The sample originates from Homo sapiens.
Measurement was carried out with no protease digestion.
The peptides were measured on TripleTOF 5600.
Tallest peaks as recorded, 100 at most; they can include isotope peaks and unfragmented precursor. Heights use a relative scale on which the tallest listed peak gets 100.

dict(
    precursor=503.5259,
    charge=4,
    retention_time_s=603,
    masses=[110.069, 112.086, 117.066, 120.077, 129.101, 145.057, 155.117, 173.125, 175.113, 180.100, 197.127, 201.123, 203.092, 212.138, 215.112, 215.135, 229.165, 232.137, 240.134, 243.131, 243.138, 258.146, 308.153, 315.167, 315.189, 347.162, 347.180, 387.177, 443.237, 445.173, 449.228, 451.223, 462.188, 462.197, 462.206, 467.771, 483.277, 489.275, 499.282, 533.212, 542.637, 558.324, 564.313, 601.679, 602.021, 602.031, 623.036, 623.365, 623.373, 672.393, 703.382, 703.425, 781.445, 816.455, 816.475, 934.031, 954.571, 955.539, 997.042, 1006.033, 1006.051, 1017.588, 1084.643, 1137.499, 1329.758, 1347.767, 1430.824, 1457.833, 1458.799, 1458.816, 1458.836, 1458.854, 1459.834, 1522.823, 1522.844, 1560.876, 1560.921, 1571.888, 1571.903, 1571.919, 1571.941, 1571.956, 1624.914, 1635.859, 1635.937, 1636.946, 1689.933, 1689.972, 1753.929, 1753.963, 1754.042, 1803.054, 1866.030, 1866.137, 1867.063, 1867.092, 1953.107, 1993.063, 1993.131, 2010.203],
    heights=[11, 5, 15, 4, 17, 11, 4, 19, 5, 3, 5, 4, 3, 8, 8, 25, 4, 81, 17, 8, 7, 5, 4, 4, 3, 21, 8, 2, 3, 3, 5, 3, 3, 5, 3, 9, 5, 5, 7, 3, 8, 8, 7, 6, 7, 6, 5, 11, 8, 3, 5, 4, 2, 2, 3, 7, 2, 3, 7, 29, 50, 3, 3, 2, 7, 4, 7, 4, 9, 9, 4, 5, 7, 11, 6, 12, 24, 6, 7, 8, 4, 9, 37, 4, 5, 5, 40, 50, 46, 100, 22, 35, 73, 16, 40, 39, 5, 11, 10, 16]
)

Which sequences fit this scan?
GSLELM[+15.9949]VHRRLLKDDGR
Chance of being right: 99%

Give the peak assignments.
H immonium = 110.069; R-NH3 immonium = 112.086; a2 = 117.066; b2 = 145.057; y1 = 175.113; y2-NH3 = 215.112; y2 = 232.137; b3-H2O = 240.134; b3 = 258.146; y3 = 347.162; b9^3 = 347.180; b4 = 387.177; y4-NH3 = 445.173; y4 = 462.197; y16^4 = 489.275; precursor-NH3^4 = 499.282; y15^3 = 623.036; y15^3 iso1 = 623.365; y15^3 iso1 = 623.373; y6 = 703.382; y7 = 816.455; y15^2 = 934.031; y8-H2O = 954.571; y8-NH3 = 955.539; precursor^2 = 1006.051; y11-NH3 = 1347.767; y13-CH4SO = 1560.921; y13 = 1624.914; y14-CH4SO = 1689.972; y14 = 1753.963; y15-CH4SO = 1803.054; y15 = 1867.063